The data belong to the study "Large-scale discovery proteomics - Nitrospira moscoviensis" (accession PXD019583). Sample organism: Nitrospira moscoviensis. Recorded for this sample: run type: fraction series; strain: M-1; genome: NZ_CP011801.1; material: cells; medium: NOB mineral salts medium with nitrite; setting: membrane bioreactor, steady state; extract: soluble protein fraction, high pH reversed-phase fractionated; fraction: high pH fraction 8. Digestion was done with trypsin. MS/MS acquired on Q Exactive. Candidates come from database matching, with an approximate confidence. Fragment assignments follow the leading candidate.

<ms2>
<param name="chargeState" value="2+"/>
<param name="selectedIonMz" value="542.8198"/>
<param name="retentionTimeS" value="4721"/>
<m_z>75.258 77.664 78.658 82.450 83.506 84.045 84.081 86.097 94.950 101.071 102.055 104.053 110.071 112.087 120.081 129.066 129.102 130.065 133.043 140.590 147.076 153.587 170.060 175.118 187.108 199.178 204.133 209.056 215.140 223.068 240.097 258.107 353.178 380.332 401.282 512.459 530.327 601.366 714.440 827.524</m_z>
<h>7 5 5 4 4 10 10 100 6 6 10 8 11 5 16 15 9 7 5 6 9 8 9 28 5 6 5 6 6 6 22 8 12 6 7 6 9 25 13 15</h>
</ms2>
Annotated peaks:
84.045  immonium E-18
86.097  immonium L/I
101.071  immonium Q
102.055  a1
112.087  immonium R-17
175.118  y1
240.097  b2-18
258.107  b2
353.178  b3-18
401.282  y3
530.327  y4
601.366  y5
714.440  y6
827.524  y7
Putative IDs:
* EQLLAELLR: confident
Molecular formula: C48H85N13O15
Theoretical neutral mass: 1083.6288 Da
Share of listed intensity explained: 59%
Bonds covered: 6 of 8
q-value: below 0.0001
Precursor neutral mass: 1083.625 Da
Order not shown by the fragments: E1-Q2